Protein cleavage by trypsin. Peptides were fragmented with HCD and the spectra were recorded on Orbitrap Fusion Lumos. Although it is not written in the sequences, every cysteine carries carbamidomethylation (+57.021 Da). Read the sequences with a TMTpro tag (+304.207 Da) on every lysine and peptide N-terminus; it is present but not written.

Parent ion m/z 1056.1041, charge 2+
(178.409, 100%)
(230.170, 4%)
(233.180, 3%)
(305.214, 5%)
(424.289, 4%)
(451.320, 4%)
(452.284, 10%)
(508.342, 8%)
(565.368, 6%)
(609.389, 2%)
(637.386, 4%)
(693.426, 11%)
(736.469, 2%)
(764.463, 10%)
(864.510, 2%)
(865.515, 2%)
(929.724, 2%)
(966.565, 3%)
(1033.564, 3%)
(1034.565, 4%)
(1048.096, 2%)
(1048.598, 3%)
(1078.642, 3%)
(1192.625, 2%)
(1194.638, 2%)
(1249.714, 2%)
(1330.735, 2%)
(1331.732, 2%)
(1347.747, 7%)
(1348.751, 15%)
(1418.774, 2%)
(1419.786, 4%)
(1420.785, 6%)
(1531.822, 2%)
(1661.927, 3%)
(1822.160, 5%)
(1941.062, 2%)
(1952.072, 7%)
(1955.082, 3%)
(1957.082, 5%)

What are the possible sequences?
FLQAPGDLTVQEGK
How sure: 0.99

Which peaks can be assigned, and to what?
y(1) at 451.320; y(2) at 508.342; y(3) at 637.386; y(5) at 864.510; y(7) at 1078.642; y(10) at 1347.747; y(11) at 1418.774; b(1) at 452.284; b(2) at 565.368; b(3) at 693.426; b(4) at 764.463; b(7) at 1033.564; a(1) at 424.289; a(4) at 736.469; whole tag at 305.214; y(5) M+1 at 865.515